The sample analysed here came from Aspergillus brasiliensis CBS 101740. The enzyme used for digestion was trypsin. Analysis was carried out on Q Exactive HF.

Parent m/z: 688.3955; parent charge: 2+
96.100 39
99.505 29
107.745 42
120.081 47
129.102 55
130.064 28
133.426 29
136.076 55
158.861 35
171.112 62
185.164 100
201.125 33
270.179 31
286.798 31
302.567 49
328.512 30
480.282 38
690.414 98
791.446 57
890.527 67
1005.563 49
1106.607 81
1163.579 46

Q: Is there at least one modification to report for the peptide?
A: No modification to report.

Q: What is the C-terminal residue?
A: The residue is lysine (K).

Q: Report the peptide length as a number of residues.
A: It contains 13 residues.

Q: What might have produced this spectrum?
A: IGVTDVTPIAYVK
Est. probability: 0.99

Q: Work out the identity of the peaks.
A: y6 = 690.414, y10 = 1106.607, y8 = 890.527, b2 = 171.112, y1-H2O = 129.102, immonium Y = 136.076, y9 = 1005.563, y4 = 480.282, internal VT = 201.125, b3 = 270.179

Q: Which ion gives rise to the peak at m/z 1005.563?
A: That's y9 at m/z 1005.563, in other words the last 9 residues (DVTPIAYVK), charge 1+.

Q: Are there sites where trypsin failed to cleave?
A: No missed cleavages.